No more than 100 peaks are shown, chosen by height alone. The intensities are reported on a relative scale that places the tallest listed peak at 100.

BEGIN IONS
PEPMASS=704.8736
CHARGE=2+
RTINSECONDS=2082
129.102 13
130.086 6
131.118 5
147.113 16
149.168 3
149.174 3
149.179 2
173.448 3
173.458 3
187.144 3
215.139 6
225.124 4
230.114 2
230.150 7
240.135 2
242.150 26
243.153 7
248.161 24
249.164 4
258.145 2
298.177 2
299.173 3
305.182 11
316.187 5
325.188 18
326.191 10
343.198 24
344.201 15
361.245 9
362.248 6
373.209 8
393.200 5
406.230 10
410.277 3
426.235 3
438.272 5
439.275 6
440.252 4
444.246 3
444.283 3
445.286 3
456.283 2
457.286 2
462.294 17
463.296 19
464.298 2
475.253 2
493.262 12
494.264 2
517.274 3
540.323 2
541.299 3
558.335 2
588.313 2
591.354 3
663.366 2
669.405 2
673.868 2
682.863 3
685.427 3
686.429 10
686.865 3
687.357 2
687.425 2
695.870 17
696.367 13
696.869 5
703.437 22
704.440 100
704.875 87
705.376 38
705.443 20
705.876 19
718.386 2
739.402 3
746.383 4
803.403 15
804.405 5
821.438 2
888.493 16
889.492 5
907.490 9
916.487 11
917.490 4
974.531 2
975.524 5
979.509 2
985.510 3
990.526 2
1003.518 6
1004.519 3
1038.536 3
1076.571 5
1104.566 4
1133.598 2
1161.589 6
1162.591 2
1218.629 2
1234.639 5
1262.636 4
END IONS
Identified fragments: y1 at 147.113; y2 at 248.161; y3 at 305.182; y4 at 406.230; y5 at 493.262; y7 at 663.366; y9 at 821.438; y11 at 979.509; b5 at 517.274; b6 at 588.313; b8 at 746.383; b9 at 803.403; b10 at 916.487; b11 at 1003.518; b12 at 1104.566; b13 at 1161.589; b14 at 1262.636; y1-H2O at 129.102; y1-NH3 at 130.086; y2-H2O at 230.150; y5-H2O at 475.253; y14-H2O at 1234.639; b9-H2O 2+ at 393.200; b11-H2O at 985.510; a8 at 718.386; a10 at 888.493; a11 at 975.524; a12 at 1076.571; a13 at 1133.598; prec-H2O 2+ at 695.870; prec 2+ at 704.875; internal-AGT at 230.114; y2 isotope at 249.164; y5 isotope at 494.264; prec-H2O 2+ isotope at 696.367; prec-H2O 2+ 2nd isotope at 696.869; prec 2+ isotope at 705.376; prec 2+ 2nd isotope at 705.876; b9 isotope at 804.405; a10 isotope at 889.492; b10 isotope at 917.490; b11 isotope at 1004.519; b13 isotope at 1162.591
Rank 1: RSSVSAGTGISTGTK - very high
Modified residues: none | Chemical formula: C56H101N19O23 | Mass error: +0.6 ppm | Bond coverage: 10 of 14 | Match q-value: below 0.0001 | Protein: Lipoprotein (HMPREF0397_0608, D5RBM3) | Position in protein: 32-46 | Protein's organism: Fusobacterium nucleatum | Precursor neutral mass: 1407.733 Da | Stretches of unproven order: R1-V4, G7-T8
Likely also present: KEVM(+15.99)PAPTPAPEK/2 at m/z 705.87, with b2 at 258.145; y3 at 373.209; y4 at 444.246; y5 at 541.299; y7 at 739.402; y9 at 907.490; b10 at 1038.536

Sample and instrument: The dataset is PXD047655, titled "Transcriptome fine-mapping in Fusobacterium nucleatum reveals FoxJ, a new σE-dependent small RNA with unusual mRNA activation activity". Sample origin: Fusobacterium nucleatum subsp. nucleatum ATCC 23726. Experimental condition: strain: ATCC 23726; material: cells; genome: NZ_CP028109.1. The protease here was trypsin. The peptide ions were fragmented by HCD; the mass spectrometer was Orbitrap Fusion.